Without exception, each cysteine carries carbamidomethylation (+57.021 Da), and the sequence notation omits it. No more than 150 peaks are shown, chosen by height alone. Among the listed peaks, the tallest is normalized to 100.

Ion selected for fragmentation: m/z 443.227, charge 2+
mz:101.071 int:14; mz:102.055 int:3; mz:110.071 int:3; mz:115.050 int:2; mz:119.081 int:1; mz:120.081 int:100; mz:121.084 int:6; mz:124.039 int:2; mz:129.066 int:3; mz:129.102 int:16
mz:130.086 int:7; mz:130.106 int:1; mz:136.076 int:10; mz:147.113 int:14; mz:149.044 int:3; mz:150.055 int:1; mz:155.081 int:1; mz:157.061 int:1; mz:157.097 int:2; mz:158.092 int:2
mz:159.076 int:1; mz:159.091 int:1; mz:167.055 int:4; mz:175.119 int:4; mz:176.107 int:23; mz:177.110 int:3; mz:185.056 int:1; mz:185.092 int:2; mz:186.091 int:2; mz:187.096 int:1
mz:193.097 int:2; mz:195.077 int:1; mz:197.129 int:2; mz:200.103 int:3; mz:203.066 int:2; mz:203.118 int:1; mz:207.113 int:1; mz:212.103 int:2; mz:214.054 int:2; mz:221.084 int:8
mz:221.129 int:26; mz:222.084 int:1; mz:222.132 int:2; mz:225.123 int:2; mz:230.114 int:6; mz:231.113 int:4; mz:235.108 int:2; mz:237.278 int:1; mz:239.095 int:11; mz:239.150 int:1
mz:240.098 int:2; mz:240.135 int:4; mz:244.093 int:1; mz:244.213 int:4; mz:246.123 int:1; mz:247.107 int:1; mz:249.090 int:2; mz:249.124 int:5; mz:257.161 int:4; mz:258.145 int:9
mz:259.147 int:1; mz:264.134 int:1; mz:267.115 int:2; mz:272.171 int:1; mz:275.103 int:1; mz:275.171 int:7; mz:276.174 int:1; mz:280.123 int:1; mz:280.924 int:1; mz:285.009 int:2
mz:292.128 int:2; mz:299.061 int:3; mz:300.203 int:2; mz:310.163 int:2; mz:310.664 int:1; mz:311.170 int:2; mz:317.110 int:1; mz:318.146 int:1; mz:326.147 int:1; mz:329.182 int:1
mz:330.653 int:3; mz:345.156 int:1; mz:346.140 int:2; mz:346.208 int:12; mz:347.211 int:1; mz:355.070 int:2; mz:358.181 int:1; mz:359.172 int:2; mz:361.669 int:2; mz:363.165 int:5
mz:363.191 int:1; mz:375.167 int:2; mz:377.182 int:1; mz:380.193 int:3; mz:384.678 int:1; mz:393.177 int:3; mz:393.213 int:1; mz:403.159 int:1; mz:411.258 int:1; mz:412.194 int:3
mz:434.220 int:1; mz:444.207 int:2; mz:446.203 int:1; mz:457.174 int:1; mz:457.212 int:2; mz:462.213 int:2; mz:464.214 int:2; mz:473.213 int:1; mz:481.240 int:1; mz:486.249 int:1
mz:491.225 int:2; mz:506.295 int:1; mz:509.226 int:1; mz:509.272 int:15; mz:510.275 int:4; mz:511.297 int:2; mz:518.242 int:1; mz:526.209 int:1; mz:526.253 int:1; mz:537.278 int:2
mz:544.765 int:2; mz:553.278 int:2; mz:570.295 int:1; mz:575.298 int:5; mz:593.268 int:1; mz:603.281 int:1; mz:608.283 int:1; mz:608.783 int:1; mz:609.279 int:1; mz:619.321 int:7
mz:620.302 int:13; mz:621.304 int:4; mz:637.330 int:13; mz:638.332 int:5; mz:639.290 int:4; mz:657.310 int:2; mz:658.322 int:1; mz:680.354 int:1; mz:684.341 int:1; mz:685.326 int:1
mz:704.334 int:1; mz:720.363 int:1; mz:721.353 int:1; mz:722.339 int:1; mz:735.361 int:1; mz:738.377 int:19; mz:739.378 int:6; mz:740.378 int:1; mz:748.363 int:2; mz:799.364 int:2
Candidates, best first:
1. FTQYAQK | 99%
Modifications: none
Bond coverage: 6 of 6
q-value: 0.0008
Protein match: Variant sh3 domain containing protein (EHI_054800, C4M2J9)
Species: Entamoeba histolytica
Observed mass: 884.439 Da
Fragment matches: 101.07 -> Imm-Q, 120.08 -> Imm-F, 121.08 -> Imm-F+i, 129.10 -> y1-H2O, 130.09 -> y1-NH3, 130.11 -> y1-H2O+i, 136.08 -> Imm-Y, 147.11 -> y1, 200.10 -> internal AQ, 207.11 -> internal YA-CO, 212.10 -> internal TQ-H2O, 221.13 -> a2, 222.13 -> a2+i, 230.11 -> internal TQ, 231.11 -> b2-H2O, 235.11 -> internal YA, 249.12 -> b2, 257.16 -> y2-H2O, 258.15 -> y2-NH3, 259.15 -> y2-NH3+i, 264.13 -> internal QY-CO, 275.17 -> y2, 276.17 -> y2+i, 292.13 -> internal QY, 329.18 -> y3-NH3, 346.21 -> y3, 347.21 -> y3+i, 359.17 -> b3-H2O, 363.17 -> internal QYA, 375.17 -> internal TQY-H2O, 377.18 -> b3, 393.18 -> internal TQY, 434.22 -> p-H2O^2, 464.21 -> internal TQYA, 491.23 -> internal QYAQ, 509.27 -> y4, 510.28 -> y4+i, 593.27 -> b5-H2O, 620.30 -> y5-NH3, 621.30 -> y5-NH3+i, 637.33 -> y5, 638.33 -> y5+i, 720.36 -> y6-H2O, 721.35 -> y6-NH3, 738.38 -> y6, 739.38 -> y6+i, 740.38 -> y6+2i

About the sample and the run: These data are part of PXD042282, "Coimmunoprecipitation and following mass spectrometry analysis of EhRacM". The biological material was derived from Entamoeba histolytica HM-1:IMSS. Sample conditions: strain: HM-1:IMSS; material: trophozoites; genotype: empty vector (pEhEx-HA mock); treatment: DSP crosslinking; medium: BIS medium; extract: anti-HA co-immunoprecipitation eluate. Enzyme: trypsin. The peptides were measured on Orbitrap Fusion Lumos.